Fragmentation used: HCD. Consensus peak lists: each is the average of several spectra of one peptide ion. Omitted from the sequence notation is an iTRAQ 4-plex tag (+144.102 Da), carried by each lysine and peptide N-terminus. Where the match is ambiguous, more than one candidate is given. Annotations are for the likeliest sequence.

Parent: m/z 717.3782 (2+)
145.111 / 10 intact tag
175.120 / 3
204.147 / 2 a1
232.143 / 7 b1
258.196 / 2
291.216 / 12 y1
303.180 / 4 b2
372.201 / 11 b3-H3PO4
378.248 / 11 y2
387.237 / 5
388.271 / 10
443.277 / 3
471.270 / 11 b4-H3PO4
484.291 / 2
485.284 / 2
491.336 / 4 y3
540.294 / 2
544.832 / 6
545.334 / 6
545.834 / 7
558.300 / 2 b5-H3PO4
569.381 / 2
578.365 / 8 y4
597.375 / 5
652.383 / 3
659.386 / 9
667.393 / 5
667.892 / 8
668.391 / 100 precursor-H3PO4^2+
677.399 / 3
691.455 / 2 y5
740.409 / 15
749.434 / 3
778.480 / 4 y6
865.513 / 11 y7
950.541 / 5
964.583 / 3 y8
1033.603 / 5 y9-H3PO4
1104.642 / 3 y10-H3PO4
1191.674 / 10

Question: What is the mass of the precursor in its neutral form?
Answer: Subtract 1.00728 from the m/z and multiply the result by 2: 1432.742 Da.

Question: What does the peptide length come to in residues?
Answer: It contains 11 residues.

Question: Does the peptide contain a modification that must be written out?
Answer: Yes, namely phosphorylation on S3.

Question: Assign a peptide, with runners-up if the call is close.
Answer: SAS[Phospho]VSSISLSK (0.99)

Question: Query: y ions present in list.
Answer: y1, y2, y3, y4, y5, y6, y7 and y8.